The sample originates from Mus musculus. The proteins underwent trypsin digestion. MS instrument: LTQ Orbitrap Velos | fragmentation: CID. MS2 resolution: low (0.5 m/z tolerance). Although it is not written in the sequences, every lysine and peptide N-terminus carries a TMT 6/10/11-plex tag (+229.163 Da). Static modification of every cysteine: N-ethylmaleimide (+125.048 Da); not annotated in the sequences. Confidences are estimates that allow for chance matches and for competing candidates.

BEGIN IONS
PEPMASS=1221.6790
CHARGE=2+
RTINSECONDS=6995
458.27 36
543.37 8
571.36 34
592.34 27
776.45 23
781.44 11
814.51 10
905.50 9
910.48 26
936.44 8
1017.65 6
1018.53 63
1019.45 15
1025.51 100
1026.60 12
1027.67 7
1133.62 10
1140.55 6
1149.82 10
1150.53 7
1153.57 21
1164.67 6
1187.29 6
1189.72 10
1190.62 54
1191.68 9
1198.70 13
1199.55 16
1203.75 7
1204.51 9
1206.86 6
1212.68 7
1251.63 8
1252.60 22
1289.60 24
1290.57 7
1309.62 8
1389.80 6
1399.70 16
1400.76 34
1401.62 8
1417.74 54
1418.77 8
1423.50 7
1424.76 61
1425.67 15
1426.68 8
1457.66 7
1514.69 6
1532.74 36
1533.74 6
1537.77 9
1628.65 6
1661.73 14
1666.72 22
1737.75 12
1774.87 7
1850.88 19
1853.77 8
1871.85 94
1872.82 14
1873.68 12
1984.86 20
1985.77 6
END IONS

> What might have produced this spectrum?
VELPLEDQVGDLEALSEK
Chance of being right: 0.99

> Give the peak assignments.
| m/z | ion |
|---|---|
| 1025.51 | b7 |
| 1871.85 | y15 |
| 1018.53 | y7 |
| 1424.76 | b11 |
| 1190.62 | y9 |
| 1417.74 | y11 |
| 1532.74 | y12 |
| 458.27 | b2 |
| 571.36 | b3 |
| 592.34 | y3 |
| 910.48 | b6 |
| 1289.60 | y10 |
| 776.45 | y5 |
| 1666.72 | b13 |
| 1252.60 | b9 |
| 1153.57 | b8 |
| 1984.86 | y16 |
| 1850.88 | b15 |
| 1399.70 | y11-H2O |
| 1425.67 | b11 isotope |
| 1019.45 | y7 isotope |
| 1661.73 | y13 |
| 1872.82 | y15 isotope |
| 1026.60 | b7 isotope |
| 1737.75 | b14 |
| 781.44 | b5 |
| 1133.62 | y8 |
| 1191.68 | y9 isotope |
| 1537.77 | b12 |
| 905.50 | y6 |
| 1309.62 | b10 |
| 1418.77 | y11 isotope |
| 543.37 | a3 |
| 936.44 | y15++ |
| 1853.77 | y15-H2O |
| 1212.68 | prec-H2O++ |
| 1290.57 | y10 isotope |
| 1774.87 | y14 |
| 1514.69 | y12-H2O |
| 1533.74 | y12 isotope |
| 1985.77 | y16 isotope |

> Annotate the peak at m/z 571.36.
m/z 571.36 is b3: the first 3 residues (VEL), charge 1+.

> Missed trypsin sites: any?
No site was missed.

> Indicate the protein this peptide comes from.
A-kinase anchor protein 12 (Akap12, Q9WTQ5), residues 356 to 373.